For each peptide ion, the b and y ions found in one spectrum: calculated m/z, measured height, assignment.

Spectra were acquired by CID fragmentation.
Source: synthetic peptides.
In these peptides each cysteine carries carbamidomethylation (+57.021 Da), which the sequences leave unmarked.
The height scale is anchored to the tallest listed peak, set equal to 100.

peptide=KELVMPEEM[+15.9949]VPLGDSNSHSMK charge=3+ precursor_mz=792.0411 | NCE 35
258.145 (3)(b2) 278.153 (1)(y2) 295.142 (2)(y5++) 365.185 (4)(y3) 371.229 (5)(b3) 395.679 (2)(y7++)
414.220 (1)(b7++) 453.193 (3)(y8++) 470.297 (18)(b4) 478.742 (2)(b8++) 481.703 (6)(y9++) 502.244 (5)(y4)
538.245 (8)(y10++) 552.259 (13)(b9++) 586.772 (100)(y11++) 589.276 (6)(y5) 601.338 (45)(b5) 636.306 (13)(y12++)
650.320 (4)(b11++) 698.391 (8)(b6) 703.319 (5)(y6) 706.862 (9)(b12++) 709.824 (7)(y13++) 735.373 (7)(b13++)
774.345 (46)(y14++) 827.433 (7)(b7) 836.402 (2)(b15++) 838.866 (4)(y15++) 887.393 (83)(y16++) 893.424 (3)(b16++)
905.378 (8)(y8) 936.940 (5)(b17++) 952.913 (46)(y17++) 956.476 (12)(b8) 962.400 (37)(y9) 1002.447 (15)(y18++)
1005.469 (12)(b18++) 1048.985 (4)(b19++) 1058.989 (27)(y19++) 1075.484 (10)(y10) 1103.511 (19)(b9) 1114.505 (19)(b20++)
1123.510 (25)(y20++) 1172.536 (90)(y11) 1202.580 (45)(b10) 1271.605 (4)(y12) 1412.716 (3)(b12) 1584.765 (2)(b14)

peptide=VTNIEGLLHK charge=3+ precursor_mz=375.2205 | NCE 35
147.113 (3)(y1) 199.132 (1)(y3++) 201.123 (19)(b2) 284.172 (15)(y2) 315.166 (2)(b3) 348.706 (3)(y6++)
397.256 (6)(y3) 405.248 (9)(y7++) 428.250 (4)(b4) 462.269 (83)(y8++) 489.274 (3)(b9++) 510.340 (1)(y4)
512.793 (100)(y9++) 557.293 (1)(b5) 567.361 (12)(y5) 614.314 (2)(b6) 696.404 (9)(y6) 809.488 (2)(y7)

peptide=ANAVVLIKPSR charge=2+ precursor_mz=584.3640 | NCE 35
175.119 (2)(y1) 186.087 (11)(b2) 257.124 (33)(b3) 262.151 (2)(y2) 356.193 (27)(b4) 357.237 (8)(y6++)
359.204 (46)(y3) 406.771 (25)(y7++) 453.792 (2)(b9++) 455.261 (15)(b5) 456.305 (31)(y8++) 487.299 (69)(y4)
491.824 (34)(y9++) 497.308 (3)(b10++) 548.846 (10)(y10++) 568.345 (23)(b6) 600.383 (70)(y5) 681.429 (13)(b7)
713.467 (100)(y6) 809.524 (1)(b8) 812.535 (98)(y7) 906.577 (2)(b9) 911.604 (13)(y8) 982.641 (6)(y9)
993.609 (1)(b10)

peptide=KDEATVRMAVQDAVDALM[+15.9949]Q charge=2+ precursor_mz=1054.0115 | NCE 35
294.112 (3)(y2) 373.172 (3)(b3) 407.196 (10)(y3) 444.209 (3)(b4) 478.233 (14)(y4) 501.755 (3)(b9++)
545.257 (4)(b5) 551.290 (1)(b10++) 593.260 (16)(y5) 615.319 (3)(b11++) 644.325 (6)(b6) 672.832 (2)(b12++)
692.328 (9)(y6) 708.351 (5)(b13++) 732.353 (3)(y13++) 757.885 (6)(b14++) 763.365 (20)(y7) 781.887 (4)(y14++)
800.426 (14)(b7) 815.399 (26)(b15++) 832.411 (3)(y15++) 850.917 (34)(b16++) 867.929 (10)(y16++) 878.392 (12)(y8)
907.459 (100)(b17++) 931.467 (24)(b8) 932.451 (12)(y17++) 980.977 (100)(b18++) 989.964 (23)(y18++) 1002.504 (34)(b9)
1006.451 (20)(y9) 1101.572 (47)(b10) 1105.519 (9)(y10) 1176.557 (5)(y11) 1229.631 (38)(b11) 1307.597 (2)(y12)
1344.658 (95)(b12) 1415.695 (28)(b13) 1463.698 (11)(y13) 1514.763 (67)(b14) 1562.766 (6)(y14) 1629.790 (76)(b15)
1663.814 (5)(y15) 1700.827 (22)(b16) 1734.851 (9)(y16) 1813.911 (28)(b17) 1863.894 (8)(y17)

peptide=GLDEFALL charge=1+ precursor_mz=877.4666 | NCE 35
415.182 (1)(b4) 562.251 (4)(b5) 633.288 (23)(b6) 746.372 (100)(b7)

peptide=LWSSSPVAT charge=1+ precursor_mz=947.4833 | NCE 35
300.171 (2)(b2) 387.224 (58)(y4) 474.256 (11)(y5) 561.288 (15)(y6) 648.320 (16)(y7) 658.320 (4)(b6)
757.388 (29)(b7) 828.425 (100)(b8) 834.399 (2)(y8)

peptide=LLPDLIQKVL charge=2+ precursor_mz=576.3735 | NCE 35
227.175 (10)(b2) 231.170 (3)(y2) 359.265 (2)(y3) 439.255 (3)(b4) 461.292 (74)(b8++) 463.289 (82)(y8++)
487.324 (18)(y4) 510.826 (100)(b9++) 519.832 (5)(y9++) 552.339 (10)(b5) 665.423 (5)(b6) 793.482 (8)(b7)
921.577 (28)(b8) 925.572 (16)(y8) 1020.645 (10)(b9)

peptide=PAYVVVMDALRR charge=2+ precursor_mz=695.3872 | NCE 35
331.220 (4)(y2) 332.160 (42)(b3) 430.742 (3)(y7++) 431.229 (49)(b4) 444.304 (3)(y3) 480.276 (7)(y8++)
515.341 (100)(y4) 530.297 (70)(b5) 608.331 (7)(b11++) 611.342 (30)(y10++) 629.366 (33)(b6) 630.368 (20)(y5)
646.861 (18)(y11++) 760.406 (11)(b7) 761.409 (17)(y6) 860.477 (17)(y7) 875.433 (46)(b8) 946.470 (4)(b9)
959.545 (13)(y8) 1058.614 (6)(y9) 1059.554 (4)(b10) 1215.655 (52)(b11) 1221.677 (2)(y10)

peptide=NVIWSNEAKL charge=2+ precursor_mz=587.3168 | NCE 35
214.119 (24)(b2) 260.197 (7)(y2) 327.203 (39)(b3) 331.234 (6)(y3) 424.219 (2)(y7++) 460.277 (5)(y4)
480.761 (10)(y8++) 513.282 (36)(b4) 521.769 (30)(b9++) 530.295 (11)(y9++) 574.320 (9)(y5) 600.314 (3)(b5)
661.352 (26)(y6) 714.357 (4)(b6) 843.400 (11)(b7) 847.431 (88)(y7) 914.437 (23)(b8) 960.515 (100)(y8)
1042.532 (11)(b9) 1059.583 (8)(y9)

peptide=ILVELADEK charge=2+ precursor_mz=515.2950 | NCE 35
227.175 (32)(b2) 276.155 (6)(y2) 326.244 (7)(b3) 391.182 (8)(y3) 402.211 (4)(y7++) 455.286 (6)(b4)
458.753 (1)(y8++) 462.219 (9)(y4) 568.370 (6)(b5) 575.304 (8)(y5) 639.408 (5)(b6) 704.346 (24)(y6)
754.435 (7)(b7) 803.415 (100)(y7) 916.499 (5)(y8)

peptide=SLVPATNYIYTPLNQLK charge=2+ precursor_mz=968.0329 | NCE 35
502.298 (1)(y4) 712.435 (16)(y6) 813.483 (13)(y7) 818.441 (100)(y14++) 846.436 (2)(b8) 867.975 (10)(y15++)
924.517 (2)(y16++) 959.520 (2)(b9) 976.546 (10)(y8) 1089.630 (8)(y9) 1122.583 (3)(b10) 1223.631 (4)(b11)
1252.694 (4)(y10) 1366.737 (3)(y11) 1467.784 (2)(y12) 1635.874 (5)(y14)

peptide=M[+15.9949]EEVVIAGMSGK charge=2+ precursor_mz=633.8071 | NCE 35
275.636 (3)(y6++) 277.085 (28)(b2) 291.166 (10)(y3) 381.713 (5)(y8++) 406.128 (41)(b3) 422.207 (8)(y4)
431.247 (5)(y9++) 479.228 (56)(y5) 495.768 (8)(y10++) 505.196 (64)(b4) 550.265 (64)(y6) 604.265 (59)(b5)
663.349 (79)(y7) 717.349 (33)(b6) 762.418 (100)(y8) 788.386 (28)(b7) 845.407 (8)(b8) 861.486 (67)(y9)
976.448 (10)(b9) 990.529 (54)(y10) 1063.480 (8)(b10) 1119.571 (8)(y11) 1120.501 (8)(b11)

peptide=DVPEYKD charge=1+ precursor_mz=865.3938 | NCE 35
425.203 (16)(y3) 441.198 (2)(b4) 554.246 (2)(y4) 604.261 (16)(b5) 651.298 (100)(y5) 732.356 (7)(b6)
750.367 (44)(y6)

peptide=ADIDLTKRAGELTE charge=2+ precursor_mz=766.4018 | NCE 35
249.108 (4)(y2) 300.155 (6)(b3) 362.192 (2)(y3) 379.208 (2)(b7++) 415.182 (16)(b4) 452.248 (2)(y8++)
457.259 (4)(b8++) 491.235 (2)(y4) 492.777 (3)(b9++) 502.772 (3)(y9++) 521.288 (4)(b10++) 528.266 (9)(b5)
548.256 (3)(y5) 559.314 (46)(y10++) 585.809 (11)(b11++) 616.828 (12)(y11++) 619.293 (20)(y6) 629.314 (12)(b6)
642.351 (18)(b12++) 673.370 (100)(y12++) 692.875 (57)(b13++) 730.883 (24)(y13++) 757.409 (48)(b7) 775.394 (22)(y7)
903.489 (25)(y8) 913.510 (15)(b8) 984.547 (18)(b9) 1004.537 (35)(y9) 1041.569 (6)(b10) 1117.621 (11)(y10)
1170.611 (8)(b11) 1232.648 (8)(y11) 1283.695 (4)(b12) 1384.743 (2)(b13)